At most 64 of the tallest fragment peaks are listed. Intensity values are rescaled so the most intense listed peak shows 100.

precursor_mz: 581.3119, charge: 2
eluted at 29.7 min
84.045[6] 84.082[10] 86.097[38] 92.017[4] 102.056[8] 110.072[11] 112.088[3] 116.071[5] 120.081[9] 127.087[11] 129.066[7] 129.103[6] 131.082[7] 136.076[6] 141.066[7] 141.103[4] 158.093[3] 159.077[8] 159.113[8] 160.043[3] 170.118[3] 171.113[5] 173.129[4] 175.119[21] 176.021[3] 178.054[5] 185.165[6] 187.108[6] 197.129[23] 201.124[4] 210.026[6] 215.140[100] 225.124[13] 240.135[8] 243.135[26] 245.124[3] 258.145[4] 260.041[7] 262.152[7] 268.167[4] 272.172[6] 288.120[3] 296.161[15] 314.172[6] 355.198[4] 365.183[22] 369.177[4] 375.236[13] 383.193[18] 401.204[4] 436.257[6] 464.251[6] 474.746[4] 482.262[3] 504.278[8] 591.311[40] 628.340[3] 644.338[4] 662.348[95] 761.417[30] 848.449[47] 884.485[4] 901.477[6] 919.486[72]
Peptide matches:
- EIASVASELSR: near certain
PTMs: none
Share of listed intensity explained: 77%
Bonds covered: 9 of 10
Organism: Candidatus Nitrospira
Order not fixed by the main ion series: E1-I2
Fragment ions: {"imm. E-H2O": 84.045, "imm. L/I": 86.097, "a1": 102.056, "imm. R-NH3": 112.088, "AS-CO internal": 131.082, "AS-H2O internal": 141.066, "y1-NH3": 158.093, "AS internal": 159.077, "SV-CO internal": 159.113, "VA internal": 171.113, "LS-CO internal": 173.129, "y1": 175.119, "SV internal": 187.108, "LS internal": 201.124, "a2": 215.140, "b2-H2O": 225.124, "ASV-H2O internal": 240.135, "b2": 243.135, "y2-NH3": 245.124, "ASV internal": 258.145, "y2": 262.152, "ASE internal": 288.120, "y5 2+": 296.161, "b3": 314.172, "y3": 375.236, "b4-H2O": 383.193, "b4": 401.204, "b5-H2O": 482.262, "y4": 504.278, "y5": 591.311, "y6-H2O": 644.338, "y6": 662.348, "y7": 761.417, "y8": 848.449, "y9-H2O": 901.477, "y9": 919.486}

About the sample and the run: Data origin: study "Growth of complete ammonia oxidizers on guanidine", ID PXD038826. Species sampled: Candidatus Nitrospira inopinata. Peptides were produced with trypsin as the protease. Tandem mass spectra were obtained on Q Exactive HF by means of HCD fragmentation.